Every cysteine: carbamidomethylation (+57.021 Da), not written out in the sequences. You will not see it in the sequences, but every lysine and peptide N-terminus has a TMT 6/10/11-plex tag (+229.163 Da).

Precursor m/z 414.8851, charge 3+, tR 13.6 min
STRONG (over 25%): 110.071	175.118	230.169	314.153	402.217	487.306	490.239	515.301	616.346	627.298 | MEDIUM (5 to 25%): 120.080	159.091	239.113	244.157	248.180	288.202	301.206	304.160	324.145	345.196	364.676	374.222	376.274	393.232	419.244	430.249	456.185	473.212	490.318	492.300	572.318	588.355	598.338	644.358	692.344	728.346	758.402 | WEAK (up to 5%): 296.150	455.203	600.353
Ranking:
- DGITHWER, probability 99%
Modified residues: only the fixed ones; Elemental formula: C52[13C]4H84N15[15N]O16; Calculated monoisotopic mass: 1241.6356 Da; Mass error: -1.7 ppm; Bonds covered: 7 of 7; Source protein: DNA-directed RNA polymerase subunit beta (CTHT_0054520, G0SBR6); Protein's organism: Chaetomium thermophilum; Precursor neutral mass: 1241.633 Da; Residues the ladder does not order: none
What each peak is: y1 (175.12) | y2 (304.16) | y3 (490.24) | y4 (627.30) | y4 2+ (314.15) | y5 (728.35) | y5 2+ (364.68) | b1 (345.20) | b2 (402.22) | b3 (515.30) | b4 (616.35) | y3-NH3 (473.21) | b4-H2O (598.34) | a2 (374.22) | a3 (487.31) | a4 (588.36) | int. TH (239.11) | int. HW-CO (296.15) | int. HW (324.15) | imm(H) (110.07) | imm(W) (159.09) | cleaved tag (230.17)

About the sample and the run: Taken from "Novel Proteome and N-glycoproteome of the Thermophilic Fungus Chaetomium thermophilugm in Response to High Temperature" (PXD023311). Sample species: Thermochaetoides thermophila. The sample: strain: CGMCC 3.17990; material: mycelium; medium: CCM medium; time: 3 days growth; temperature: 30, 50 and 55 °C mixed in one TMT set; fraction: 9. Protein cleavage by trypsin. Instrument used: Q Exactive Plus. Fragmentation used: HCD.